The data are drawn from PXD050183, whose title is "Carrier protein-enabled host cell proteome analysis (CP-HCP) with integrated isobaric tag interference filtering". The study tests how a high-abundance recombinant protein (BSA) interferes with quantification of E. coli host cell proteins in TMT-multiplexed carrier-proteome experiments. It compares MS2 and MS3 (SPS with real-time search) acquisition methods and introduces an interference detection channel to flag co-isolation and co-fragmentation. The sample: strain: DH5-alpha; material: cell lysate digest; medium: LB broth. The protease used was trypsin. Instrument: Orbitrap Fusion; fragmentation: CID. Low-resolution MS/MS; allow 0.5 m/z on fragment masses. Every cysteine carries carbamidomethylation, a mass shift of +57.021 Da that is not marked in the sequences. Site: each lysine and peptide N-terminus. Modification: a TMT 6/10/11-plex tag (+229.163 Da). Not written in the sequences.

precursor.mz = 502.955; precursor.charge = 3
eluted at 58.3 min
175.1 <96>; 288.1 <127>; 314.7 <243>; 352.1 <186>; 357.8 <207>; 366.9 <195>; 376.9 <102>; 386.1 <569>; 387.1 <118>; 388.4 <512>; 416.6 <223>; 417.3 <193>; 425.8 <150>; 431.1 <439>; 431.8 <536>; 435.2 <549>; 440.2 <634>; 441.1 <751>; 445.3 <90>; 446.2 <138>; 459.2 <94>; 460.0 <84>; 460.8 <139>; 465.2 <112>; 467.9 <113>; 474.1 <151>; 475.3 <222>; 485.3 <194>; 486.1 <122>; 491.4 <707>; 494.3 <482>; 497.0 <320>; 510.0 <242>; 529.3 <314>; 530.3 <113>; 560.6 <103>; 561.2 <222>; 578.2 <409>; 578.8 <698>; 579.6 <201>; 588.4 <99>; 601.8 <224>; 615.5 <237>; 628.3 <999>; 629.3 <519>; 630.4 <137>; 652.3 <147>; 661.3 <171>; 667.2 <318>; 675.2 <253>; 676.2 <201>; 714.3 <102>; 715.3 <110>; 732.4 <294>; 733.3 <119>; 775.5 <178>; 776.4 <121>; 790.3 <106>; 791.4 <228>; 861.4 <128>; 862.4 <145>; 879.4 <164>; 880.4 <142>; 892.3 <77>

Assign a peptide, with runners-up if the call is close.
ADLVFGSNSVLR
Conf.: 99%

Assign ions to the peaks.
175.1,y1
288.1,y2
366.9,y7 2+
416.6,b6 2+
440.2,y8 2+
474.1,y4
497.0,parent-H2O 3+
529.3,b3
530.3,b3 iso1
588.4,y5
628.3,b4
629.3,b4 iso1
667.2,b11 2+
732.4,y7
733.3,y7 iso1
775.5,b5
862.4,y8-NH3
879.4,y8

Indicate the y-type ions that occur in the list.
y1, y2, y4, y5, y7 and y8.